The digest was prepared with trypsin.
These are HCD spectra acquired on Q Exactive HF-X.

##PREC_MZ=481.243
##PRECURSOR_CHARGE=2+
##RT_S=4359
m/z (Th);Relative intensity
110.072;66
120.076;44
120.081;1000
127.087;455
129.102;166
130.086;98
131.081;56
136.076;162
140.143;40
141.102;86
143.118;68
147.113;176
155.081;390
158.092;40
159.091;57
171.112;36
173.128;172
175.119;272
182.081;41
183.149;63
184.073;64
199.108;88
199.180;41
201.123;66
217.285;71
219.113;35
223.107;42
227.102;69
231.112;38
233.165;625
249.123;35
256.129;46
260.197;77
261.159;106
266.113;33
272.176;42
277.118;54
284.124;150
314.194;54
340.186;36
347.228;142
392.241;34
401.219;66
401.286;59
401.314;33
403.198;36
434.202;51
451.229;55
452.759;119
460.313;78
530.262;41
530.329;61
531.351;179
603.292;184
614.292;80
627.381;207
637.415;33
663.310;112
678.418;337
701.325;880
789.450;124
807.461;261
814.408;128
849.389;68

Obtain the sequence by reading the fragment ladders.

The precursor appears at m/z 481.243 with charge 2+; its neutral mass is 960.471 Da.

The y ladder begins at 19.018 (water plus a proton) and is read from the C-terminus:
y1 175.119: +156.101 = R
y3 451.229: +276.110 = a mass that would fit E + F
y4 614.292: +163.063 = Y
y5 701.325: +87.033 = S
y6 814.408: +113.083 = L/I
MH+ minus the last y ion: 147.07 = F

These steps get as far as FLSY{276.110}R, leaving the gaps open. L is written for L/I.

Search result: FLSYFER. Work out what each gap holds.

276.110 Da is FE, whose residues add up to 276.111.
The peptide's calculated mass is 960.471 Da.

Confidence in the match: 98%
Marked peaks: imm. F (120.08), imm. Y (136.08), y1-NH3 (158.09), y1 (175.12), a2 (233.17), b2 (261.16), y3-NH3 (434.20), y3 (451.23), y4 (614.29), y5 (701.33), y6 (814.41)
Likely interfering peptide: GPEFALSIK (2+), giving y1 (147.11), b2 (155.08), y2 (260.20), b3 (284.12), y3 (347.23), y4 (460.31), y5 (531.35), y6 (678.42), y7 (807.46)